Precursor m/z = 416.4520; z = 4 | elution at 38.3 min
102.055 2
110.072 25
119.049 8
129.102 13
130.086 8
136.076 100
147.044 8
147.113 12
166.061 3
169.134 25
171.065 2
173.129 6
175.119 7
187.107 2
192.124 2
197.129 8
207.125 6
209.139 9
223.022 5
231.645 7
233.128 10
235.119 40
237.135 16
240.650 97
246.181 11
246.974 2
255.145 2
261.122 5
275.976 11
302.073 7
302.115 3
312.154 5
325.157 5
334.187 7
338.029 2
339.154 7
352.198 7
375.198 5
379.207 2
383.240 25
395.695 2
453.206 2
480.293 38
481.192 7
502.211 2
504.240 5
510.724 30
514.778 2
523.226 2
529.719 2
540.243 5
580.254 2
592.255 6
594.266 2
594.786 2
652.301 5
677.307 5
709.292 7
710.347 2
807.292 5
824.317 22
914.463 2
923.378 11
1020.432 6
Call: YPVDNNHLDDPHVK
Certainty: firm
Mods: none | Molecular formula: C73H107N21O24 | Theoretical neutral mass: 1661.7798 Da | Cleavages seen: 8 of 13
What each peak is: 147.113 -> y1 | 246.181 -> y2 | 383.240 -> y3 | 192.124 -> y3(2+) | 480.293 -> y4 | 240.650 -> y4(2+) | 710.347 -> y6 | 594.786 -> y10(2+) | 652.301 -> y11(2+) | 261.122 -> b2 | 592.255 -> b10(2+) | 129.102 -> y1-H2O | 130.086 -> y1-NH3 | 233.128 -> a2 | 169.134 -> internal PV-CO | 197.129 -> internal PV | 207.125 -> internal PH-CO | 209.139 -> internal HV-CO | 235.119 -> internal PH | 237.135 -> internal HV | 312.154 -> internal PVD | 334.187 -> internal PHV | 540.243 -> internal PVDNN | 110.072 -> Imm-H | 136.076 -> Imm-Y

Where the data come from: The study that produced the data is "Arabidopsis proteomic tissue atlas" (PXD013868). Species: Arabidopsis thaliana. The sample: strain: Columbia-0; genotype: wild type. Proteins were subjected to digestion with trypsin. The fragmentation method was HCD, and the measurements were made on Q Exactive HF.